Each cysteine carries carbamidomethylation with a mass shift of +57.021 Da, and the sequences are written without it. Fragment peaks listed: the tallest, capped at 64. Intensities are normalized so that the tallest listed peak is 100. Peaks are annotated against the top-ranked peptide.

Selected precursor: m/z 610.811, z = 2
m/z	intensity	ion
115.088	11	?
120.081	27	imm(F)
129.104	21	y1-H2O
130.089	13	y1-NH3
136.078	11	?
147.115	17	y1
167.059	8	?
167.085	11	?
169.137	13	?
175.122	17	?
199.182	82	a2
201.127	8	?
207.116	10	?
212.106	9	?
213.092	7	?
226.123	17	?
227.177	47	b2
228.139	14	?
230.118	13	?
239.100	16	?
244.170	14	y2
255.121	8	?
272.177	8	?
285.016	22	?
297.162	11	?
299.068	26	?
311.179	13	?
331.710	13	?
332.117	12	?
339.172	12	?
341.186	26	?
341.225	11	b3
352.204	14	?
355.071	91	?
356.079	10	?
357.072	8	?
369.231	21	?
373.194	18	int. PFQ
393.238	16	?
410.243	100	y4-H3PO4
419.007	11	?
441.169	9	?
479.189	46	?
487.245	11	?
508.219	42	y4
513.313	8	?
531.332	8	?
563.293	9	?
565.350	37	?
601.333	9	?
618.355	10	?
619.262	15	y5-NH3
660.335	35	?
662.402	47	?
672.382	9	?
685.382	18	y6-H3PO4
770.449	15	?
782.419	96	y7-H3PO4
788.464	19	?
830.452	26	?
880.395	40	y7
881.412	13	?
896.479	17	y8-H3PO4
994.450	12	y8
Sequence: LLNPFQPS[Phospho]PK
How sure: firm, 99%
Mods: phosphorylation on S8; Elemental formula: C54H86N13O17P; Calculated mass: 1219.6002 Da; Bond coverage: 5 of 9; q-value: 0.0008; Protein: B-cell lymphoma/leukemia 11B (Bcl11b, Q99PV8); Precursor neutral mass: 1219.607 Da; Order not shown by the fragments: P4-Q6, P7-S8

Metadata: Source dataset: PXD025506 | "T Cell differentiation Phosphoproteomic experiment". The sample was taken from Mus musculus. Cells lysed in SDS, S-trap digestion with trypsin, C18 desalting, Fe-NTA phosphopeptide enrichment on AssayMAP Bravo; nanoACQUITY C18 100-min gradient, Q Exactive positive mode DDA, PEAKS label-free quantitation. Proteolysis: trypsin. Data acquired on Q Exactive HF.